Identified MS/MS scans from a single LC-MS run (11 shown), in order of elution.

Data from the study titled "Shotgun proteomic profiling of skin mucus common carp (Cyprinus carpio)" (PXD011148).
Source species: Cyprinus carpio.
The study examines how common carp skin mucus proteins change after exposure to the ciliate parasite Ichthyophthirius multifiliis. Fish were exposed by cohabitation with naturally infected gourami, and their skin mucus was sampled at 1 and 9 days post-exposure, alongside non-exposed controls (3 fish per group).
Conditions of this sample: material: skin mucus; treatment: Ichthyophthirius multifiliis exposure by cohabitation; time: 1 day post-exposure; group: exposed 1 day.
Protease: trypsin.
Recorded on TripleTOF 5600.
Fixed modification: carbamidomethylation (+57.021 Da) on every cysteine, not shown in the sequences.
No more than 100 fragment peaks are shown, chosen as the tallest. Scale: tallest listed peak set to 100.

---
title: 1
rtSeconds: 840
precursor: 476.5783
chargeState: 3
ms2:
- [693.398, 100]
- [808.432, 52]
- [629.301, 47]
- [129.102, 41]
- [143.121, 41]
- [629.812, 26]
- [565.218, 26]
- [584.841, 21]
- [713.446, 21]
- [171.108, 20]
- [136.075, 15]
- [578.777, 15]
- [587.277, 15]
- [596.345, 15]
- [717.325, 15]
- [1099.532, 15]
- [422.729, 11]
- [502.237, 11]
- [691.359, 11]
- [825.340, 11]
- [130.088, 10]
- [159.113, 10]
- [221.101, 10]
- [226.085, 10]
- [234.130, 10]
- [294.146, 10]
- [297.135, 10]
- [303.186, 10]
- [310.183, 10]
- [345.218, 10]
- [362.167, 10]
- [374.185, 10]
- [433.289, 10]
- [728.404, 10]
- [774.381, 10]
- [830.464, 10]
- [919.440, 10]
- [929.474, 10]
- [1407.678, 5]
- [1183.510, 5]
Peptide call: AVTGYQDPYTGKK [0.99]
Chemical formula: C64H98N16O21 | Monoisotopic mass: 1426.7092 Da | Explained intensity: 46%
Fragment ions: 129.102 [y1-H2O], 130.088 [y1-NH3], 136.075 [immonium Y], 578.777 [y10²⁺], 596.345 [y5], 629.301 [y11²⁺], 693.398 [y6], 717.325 [b7-H2O], 808.432 [y7], 919.440 [y8-NH3], 1099.532 [y9]

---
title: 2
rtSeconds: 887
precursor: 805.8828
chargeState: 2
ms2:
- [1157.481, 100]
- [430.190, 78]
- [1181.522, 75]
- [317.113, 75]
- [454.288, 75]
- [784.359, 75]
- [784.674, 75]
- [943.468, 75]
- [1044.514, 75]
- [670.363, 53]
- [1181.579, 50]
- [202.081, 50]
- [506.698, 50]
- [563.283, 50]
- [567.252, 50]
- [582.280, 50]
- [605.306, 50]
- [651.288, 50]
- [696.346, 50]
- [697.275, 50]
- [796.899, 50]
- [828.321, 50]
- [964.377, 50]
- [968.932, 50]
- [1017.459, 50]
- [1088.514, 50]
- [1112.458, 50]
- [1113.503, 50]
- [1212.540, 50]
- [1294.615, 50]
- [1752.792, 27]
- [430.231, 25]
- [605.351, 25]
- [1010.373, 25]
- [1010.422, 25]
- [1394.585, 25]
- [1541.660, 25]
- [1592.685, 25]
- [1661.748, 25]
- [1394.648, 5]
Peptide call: NSDIHTCISEHVAK [0.99]
Chemical formula: C66H107N21O24S | Monoisotopic mass: 1609.7519 Da | Explained intensity: 39%
Fragment ions: 202.081 [b2], 317.113 [b3], 430.190 [b4], 567.252 [b5], 582.280 [y10-H2O²⁺], 670.363 [y6], 696.346 [y12-H2O²⁺], 828.321 [b7], 943.468 [y8], 1010.422 [b9-H2O], 1044.514 [y9], 1157.481 [b10], 1181.579 [y10]

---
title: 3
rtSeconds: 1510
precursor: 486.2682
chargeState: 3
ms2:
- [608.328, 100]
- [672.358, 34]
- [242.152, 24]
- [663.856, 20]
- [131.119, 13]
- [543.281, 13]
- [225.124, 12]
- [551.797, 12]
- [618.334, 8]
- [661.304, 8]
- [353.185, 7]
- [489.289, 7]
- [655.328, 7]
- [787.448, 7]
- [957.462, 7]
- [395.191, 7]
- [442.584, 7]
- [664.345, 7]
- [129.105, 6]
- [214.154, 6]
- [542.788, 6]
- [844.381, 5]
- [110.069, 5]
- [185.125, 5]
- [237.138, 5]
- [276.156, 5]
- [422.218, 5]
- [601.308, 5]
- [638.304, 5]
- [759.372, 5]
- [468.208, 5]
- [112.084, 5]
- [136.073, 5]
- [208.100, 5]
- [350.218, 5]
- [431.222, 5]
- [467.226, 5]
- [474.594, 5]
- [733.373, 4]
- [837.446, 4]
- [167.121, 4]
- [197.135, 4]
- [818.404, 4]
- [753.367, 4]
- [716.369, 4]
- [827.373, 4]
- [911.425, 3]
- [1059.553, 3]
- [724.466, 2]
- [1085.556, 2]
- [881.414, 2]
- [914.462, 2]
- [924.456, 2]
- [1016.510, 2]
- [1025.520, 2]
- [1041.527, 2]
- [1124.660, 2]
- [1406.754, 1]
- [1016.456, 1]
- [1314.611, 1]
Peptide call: LQLQLQDEASRR [0.90]
Chemical formula: C60H105N21O21 | Monoisotopic mass: 1455.7794 Da | Explained intensity: 45%
Fragment ions: 214.154 [a2], 225.124 [b2-NH3], 242.152 [b2], 489.289 [y4], 542.788 [y9-H2O²⁺], 601.308 [y5-NH3], 608.328 [y10²⁺], 618.334 [y5], 672.358 [y11²⁺], 733.373 [y6]

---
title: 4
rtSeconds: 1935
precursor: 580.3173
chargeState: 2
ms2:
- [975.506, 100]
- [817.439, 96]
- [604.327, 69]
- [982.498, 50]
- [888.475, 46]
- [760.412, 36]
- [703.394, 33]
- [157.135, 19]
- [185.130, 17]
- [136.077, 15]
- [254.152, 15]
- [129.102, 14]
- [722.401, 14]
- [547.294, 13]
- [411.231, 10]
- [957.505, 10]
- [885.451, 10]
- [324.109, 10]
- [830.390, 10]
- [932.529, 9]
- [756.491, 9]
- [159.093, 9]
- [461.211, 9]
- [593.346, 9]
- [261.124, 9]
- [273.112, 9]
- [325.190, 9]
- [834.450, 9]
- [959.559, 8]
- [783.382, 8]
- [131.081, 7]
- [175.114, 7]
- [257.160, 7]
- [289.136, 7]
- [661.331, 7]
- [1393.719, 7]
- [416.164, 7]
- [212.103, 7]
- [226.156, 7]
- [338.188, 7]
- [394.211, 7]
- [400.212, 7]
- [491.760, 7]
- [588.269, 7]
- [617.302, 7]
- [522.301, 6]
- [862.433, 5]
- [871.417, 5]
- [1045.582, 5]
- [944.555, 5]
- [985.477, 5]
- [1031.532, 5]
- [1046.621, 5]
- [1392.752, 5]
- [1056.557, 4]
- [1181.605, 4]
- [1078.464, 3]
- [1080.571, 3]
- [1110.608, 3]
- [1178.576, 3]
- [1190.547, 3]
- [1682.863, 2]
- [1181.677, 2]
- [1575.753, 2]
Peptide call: ALSAGGVGCIVR [0.99]
Chemical formula: C48H86N16O15S | Monoisotopic mass: 1158.6179 Da | Explained intensity: 55%
Fragment ions: 157.135 [a2], 185.130 [b2], 254.152 [b3-H2O], 257.160 [y2-NH3], 325.190 [b4-H2O], 400.212 [b5], 547.294 [y4], 604.327 [y5], 703.394 [y6], 760.412 [y7], 817.439 [y8], 888.475 [y9], 957.505 [y10-H2O], 975.506 [y10]

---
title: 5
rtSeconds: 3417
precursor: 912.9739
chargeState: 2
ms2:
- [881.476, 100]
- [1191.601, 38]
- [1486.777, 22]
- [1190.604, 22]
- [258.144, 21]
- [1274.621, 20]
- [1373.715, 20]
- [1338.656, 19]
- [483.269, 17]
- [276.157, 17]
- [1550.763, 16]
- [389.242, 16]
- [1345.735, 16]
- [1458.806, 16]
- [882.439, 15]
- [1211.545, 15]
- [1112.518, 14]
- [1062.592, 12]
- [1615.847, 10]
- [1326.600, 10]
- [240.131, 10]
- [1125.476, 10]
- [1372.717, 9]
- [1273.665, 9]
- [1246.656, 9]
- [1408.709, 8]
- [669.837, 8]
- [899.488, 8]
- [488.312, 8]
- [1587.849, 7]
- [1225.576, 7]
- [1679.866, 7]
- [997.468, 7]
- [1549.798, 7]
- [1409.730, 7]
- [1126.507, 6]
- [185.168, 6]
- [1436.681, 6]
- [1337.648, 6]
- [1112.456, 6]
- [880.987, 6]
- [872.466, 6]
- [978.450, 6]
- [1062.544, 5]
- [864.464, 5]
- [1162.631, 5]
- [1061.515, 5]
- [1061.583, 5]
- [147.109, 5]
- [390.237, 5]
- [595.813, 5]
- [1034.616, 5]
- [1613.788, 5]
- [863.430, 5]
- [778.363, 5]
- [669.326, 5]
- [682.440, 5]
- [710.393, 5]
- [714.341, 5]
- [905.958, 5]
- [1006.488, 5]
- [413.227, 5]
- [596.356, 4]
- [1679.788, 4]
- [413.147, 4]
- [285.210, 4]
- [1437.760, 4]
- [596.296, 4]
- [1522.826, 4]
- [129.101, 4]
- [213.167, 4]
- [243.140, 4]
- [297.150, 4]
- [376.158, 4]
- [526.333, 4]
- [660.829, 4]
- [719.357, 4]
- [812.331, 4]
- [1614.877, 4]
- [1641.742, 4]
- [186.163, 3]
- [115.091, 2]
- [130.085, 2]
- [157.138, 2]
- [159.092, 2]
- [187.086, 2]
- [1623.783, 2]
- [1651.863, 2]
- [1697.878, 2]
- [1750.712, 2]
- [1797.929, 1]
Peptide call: VLAEIRSEYEM(ox)VIEK [0.99]
Chemical formula: C80H133N19O27S | Monoisotopic mass: 1823.9339 Da | Explained intensity: 33%
Fragment ions: 130.085 [y1-NH3], 185.168 [a2], 258.144 [y2-H2O], 276.157 [y2], 376.158 [internal EM(ox)V], 389.242 [y3], 488.312 [y4], 526.333 [b5], 595.813 [b10²⁺], 669.326 [b11²⁺], 682.440 [b6], 863.430 [y14²⁺], 881.476 [b8-NH3], 1061.583 [b9], 1126.507 [y9-NH3], 1190.604 [b10], 1337.648 [b11], 1372.717 [b12-CH4SO], 1436.681 [b12], 1549.798 [b13]

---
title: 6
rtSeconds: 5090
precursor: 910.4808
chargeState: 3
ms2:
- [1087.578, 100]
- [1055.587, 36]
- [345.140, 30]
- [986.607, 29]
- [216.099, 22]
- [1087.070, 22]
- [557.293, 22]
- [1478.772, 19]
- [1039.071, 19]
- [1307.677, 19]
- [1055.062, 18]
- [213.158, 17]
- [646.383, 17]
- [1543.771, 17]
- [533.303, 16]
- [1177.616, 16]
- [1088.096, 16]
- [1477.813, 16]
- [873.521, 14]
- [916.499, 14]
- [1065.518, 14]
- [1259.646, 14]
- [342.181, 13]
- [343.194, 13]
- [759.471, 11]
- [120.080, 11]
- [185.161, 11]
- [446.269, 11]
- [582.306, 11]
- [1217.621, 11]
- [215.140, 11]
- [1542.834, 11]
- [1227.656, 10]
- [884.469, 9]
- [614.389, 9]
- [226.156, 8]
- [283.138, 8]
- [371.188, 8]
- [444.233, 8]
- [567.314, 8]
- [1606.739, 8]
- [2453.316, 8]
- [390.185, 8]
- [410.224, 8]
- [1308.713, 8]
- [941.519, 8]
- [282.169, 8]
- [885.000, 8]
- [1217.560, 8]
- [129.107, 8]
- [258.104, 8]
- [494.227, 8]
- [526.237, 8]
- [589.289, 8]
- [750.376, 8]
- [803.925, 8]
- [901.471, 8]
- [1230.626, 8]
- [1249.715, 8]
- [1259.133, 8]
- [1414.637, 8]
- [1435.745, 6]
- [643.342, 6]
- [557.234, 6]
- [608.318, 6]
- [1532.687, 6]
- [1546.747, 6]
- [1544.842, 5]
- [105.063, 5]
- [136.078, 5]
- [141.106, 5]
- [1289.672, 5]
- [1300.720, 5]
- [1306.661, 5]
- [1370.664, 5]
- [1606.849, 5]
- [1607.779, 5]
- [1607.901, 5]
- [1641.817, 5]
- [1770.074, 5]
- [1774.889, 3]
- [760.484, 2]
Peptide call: IVSQEPPFPKPNM(ox)FDINILSGTIR [0.90]
Chemical formula: C124H197N31O36S | Monoisotopic mass: 2728.4258 Da | Explained intensity: 28%
Fragment ions: 120.080 [immonium F], 185.161 [a2], 213.158 [b2], 342.181 [internal PPF], 345.140 [internal SQE], 446.269 [y4], 533.303 [y5], 557.293 [b5], 646.383 [y6], 759.471 [y7], 803.925 [y14²⁺], 873.521 [y8], 916.499 [y16²⁺], 986.607 [y9], 1087.070 [y19²⁺], 1259.133 [y22²⁺], 1542.834 [y14-CH4SO], 1606.849 [y14]

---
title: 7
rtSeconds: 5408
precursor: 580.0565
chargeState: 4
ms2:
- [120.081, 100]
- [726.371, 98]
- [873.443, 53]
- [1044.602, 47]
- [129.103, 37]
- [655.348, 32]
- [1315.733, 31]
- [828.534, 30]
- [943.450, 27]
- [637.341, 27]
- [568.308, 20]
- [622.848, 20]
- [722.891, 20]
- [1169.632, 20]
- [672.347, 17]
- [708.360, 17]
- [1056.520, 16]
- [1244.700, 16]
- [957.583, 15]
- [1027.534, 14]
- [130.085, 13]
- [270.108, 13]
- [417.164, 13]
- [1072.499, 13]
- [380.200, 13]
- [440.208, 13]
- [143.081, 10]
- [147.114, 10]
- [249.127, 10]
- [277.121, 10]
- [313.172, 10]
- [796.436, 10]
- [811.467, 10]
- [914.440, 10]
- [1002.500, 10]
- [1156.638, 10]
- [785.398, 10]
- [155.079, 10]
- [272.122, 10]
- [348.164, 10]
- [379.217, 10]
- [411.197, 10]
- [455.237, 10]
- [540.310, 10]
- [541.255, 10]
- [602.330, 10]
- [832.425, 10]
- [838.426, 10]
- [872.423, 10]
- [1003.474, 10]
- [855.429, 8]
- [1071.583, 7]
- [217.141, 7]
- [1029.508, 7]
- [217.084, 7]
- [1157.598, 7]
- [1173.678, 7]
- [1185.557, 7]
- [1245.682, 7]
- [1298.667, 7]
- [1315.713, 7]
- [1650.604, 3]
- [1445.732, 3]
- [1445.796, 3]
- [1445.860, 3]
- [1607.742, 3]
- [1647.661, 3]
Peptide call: KGPDGLSAFEAAESEAIRDLLK [0.99]
Chemical formula: C101H165N27O35 | Monoisotopic mass: 2316.1961 Da | Explained intensity: 65%
Fragment ions: 120.081 [immonium F], 129.103 [y1-H2O], 130.085 [y1-NH3], 143.081 [internal AA], 147.114 [y1], 217.084 [internal ES], 270.108 [internal GPD], 277.121 [internal FE], 380.200 [b4-H2O], 417.164 [internal AESE], 568.308 [b6], 622.848 [y11²⁺], 637.341 [b7-H2O], 655.348 [b7], 708.360 [b8-H2O], 722.891 [y13²⁺], 726.371 [b8], 796.436 [y14²⁺], 828.534 [y7], 855.429 [b9-H2O], 873.443 [b9], 957.583 [y8], 1002.500 [b10], 1029.508 [b20²⁺], 1044.602 [y9], 1056.520 [b11-NH3], 1156.638 [y10-NH3], 1244.700 [y11], 1315.713 [y12]

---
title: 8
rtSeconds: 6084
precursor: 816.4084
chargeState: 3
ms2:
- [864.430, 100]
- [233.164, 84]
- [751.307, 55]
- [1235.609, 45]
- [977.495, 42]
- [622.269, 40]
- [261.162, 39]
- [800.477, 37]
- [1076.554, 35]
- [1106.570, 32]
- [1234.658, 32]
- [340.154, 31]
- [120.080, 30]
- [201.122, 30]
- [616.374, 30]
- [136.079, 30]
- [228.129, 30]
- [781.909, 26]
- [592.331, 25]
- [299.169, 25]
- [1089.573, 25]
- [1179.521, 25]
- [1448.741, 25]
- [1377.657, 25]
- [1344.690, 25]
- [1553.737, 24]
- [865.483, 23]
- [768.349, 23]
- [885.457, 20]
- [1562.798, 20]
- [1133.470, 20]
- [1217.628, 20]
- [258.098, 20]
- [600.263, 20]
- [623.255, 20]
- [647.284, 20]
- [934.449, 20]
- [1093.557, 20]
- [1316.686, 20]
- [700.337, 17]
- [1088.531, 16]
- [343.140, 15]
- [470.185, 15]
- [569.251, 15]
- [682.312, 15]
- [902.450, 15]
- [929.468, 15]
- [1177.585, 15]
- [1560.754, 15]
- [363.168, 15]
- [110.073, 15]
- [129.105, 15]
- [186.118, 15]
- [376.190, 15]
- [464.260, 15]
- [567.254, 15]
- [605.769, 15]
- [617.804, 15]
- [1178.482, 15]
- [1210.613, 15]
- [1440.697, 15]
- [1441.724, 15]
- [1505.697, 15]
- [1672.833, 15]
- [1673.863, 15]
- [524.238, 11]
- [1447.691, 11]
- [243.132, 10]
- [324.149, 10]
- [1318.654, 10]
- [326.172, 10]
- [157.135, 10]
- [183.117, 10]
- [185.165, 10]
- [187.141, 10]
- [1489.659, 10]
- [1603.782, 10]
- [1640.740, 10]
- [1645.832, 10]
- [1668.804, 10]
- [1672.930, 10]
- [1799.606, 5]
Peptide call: NAIEDGSVVPGGGAFEM(ox)ALADALVK [0.90]
Chemical formula: C106H171N27O37S | Monoisotopic mass: 2446.2050 Da | Explained intensity: 14%
Fragment ions: 120.080 [immonium F], 299.169 [b3], 600.263 [b6], 616.374 [y6], 768.349 [b8-H2O], 781.909 [y16²⁺], 800.477 [y8], 1076.554 [y10], 1562.798 [y16]

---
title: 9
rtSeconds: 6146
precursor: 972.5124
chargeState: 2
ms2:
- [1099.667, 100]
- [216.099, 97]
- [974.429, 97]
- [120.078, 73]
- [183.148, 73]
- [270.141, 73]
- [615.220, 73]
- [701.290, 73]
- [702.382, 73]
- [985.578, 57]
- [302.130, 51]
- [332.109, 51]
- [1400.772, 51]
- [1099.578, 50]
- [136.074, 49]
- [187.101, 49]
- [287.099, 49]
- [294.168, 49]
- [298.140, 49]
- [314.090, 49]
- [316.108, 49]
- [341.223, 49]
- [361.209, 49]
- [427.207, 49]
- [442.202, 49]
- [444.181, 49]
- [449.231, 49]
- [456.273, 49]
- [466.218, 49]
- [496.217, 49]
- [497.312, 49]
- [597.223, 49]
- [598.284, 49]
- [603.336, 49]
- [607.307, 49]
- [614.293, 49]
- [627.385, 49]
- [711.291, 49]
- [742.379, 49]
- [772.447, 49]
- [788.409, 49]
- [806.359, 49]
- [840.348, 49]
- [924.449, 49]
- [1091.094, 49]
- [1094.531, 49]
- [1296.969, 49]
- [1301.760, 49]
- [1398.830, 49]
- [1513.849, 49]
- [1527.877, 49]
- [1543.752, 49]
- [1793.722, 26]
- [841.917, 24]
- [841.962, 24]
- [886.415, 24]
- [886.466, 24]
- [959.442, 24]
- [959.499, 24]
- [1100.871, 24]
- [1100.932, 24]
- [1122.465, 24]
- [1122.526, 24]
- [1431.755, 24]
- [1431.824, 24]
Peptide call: ETAEDSLVNLAVVIEDVK [0.90]
Chemical formula: C84H142N20O32 | Monoisotopic mass: 1943.0099 Da | Explained intensity: 13%
Fragment ions: 302.130 [b3], 361.209 [y3], 603.336 [y5], 615.220 [b6-H2O], 959.442 [b9], 985.578 [y9], 1398.830 [y13], 1513.849 [y14]

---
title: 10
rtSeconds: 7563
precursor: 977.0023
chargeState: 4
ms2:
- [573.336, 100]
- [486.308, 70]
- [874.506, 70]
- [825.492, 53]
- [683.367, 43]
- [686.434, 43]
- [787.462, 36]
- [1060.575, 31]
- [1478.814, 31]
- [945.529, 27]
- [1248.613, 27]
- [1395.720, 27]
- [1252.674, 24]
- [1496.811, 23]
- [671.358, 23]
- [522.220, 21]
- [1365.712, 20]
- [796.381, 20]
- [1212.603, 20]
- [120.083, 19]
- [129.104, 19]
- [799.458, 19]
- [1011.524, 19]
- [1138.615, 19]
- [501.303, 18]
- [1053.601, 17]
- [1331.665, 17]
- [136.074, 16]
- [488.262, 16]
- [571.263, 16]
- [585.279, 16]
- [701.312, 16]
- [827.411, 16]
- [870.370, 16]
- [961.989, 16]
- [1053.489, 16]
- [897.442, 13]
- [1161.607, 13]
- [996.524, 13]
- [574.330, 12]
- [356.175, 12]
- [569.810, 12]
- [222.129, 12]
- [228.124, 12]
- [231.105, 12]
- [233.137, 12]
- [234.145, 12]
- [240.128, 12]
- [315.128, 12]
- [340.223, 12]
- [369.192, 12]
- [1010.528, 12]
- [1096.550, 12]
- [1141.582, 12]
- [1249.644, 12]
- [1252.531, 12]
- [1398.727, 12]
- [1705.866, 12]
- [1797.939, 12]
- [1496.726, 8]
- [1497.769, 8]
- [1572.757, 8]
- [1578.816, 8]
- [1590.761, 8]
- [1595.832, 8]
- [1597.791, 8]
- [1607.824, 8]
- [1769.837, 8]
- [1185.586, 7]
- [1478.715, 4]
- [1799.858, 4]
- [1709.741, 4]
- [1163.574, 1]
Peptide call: LQQAATHFLQNIIEDQASVAMVTFSTDASTLSPLTR [0.90]
Chemical formula: C170H274N46O57S | Monoisotopic mass: 3903.9677 Da | Explained intensity: 44%
Fragment ions: 120.083 [immonium F], 315.128 [internal DQA], 486.308 [y4], 569.810 [b10²⁺], 573.336 [y5], 683.367 [b12²⁺], 787.462 [y7], 874.506 [y8], 897.442 [b8], 945.529 [y9], 1010.528 [b9], 1060.575 [y10], 1138.615 [b10], 1161.607 [y11], 1365.712 [b12], 1395.720 [y13], 1478.814 [b13], 1578.816 [y15-NH3], 1595.832 [y15], 1607.824 [b14], 1705.866 [b15-NH3], 1797.939 [y17]

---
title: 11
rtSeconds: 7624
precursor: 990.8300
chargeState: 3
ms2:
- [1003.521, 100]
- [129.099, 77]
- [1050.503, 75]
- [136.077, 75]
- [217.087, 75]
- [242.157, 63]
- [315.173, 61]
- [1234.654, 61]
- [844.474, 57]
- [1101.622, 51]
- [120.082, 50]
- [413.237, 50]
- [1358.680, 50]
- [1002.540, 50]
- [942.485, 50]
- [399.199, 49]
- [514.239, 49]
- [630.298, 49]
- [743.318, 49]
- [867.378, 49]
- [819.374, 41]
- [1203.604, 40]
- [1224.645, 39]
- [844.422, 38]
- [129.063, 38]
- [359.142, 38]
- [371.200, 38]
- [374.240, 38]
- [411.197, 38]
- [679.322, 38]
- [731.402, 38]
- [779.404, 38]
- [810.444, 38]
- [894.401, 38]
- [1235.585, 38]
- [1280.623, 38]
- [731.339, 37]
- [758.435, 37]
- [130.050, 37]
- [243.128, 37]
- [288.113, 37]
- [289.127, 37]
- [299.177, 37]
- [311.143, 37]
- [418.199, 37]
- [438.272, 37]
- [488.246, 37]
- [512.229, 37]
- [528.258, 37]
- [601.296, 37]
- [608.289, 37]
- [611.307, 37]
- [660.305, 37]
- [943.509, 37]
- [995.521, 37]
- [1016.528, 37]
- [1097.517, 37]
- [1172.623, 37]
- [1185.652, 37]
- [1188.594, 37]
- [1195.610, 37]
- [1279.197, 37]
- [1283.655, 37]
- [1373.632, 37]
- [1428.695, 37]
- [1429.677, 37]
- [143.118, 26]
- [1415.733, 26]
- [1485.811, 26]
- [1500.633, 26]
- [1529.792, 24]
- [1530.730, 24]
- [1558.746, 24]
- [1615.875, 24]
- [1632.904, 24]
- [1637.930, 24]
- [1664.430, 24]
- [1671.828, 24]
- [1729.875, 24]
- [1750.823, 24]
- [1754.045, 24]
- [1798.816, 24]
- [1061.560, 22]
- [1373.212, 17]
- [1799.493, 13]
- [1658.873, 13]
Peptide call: AILGGEYDALPEQAFYMVGTIEEVVQK [0.90]
Chemical formula: C135H208N30O43S | Monoisotopic mass: 2969.4732 Da | Explained intensity: 17% | Protein's organism: Cyprinus carpio
Fragment ions: 120.082 [immonium F], 136.077 [immonium Y], 374.240 [y3], 731.402 [y6], 819.374 [b8], 844.474 [y7], 1002.540 [y9], 1003.521 [b10], 1101.622 [y10], 1428.695 [b14], 1558.746 [b15-NH3]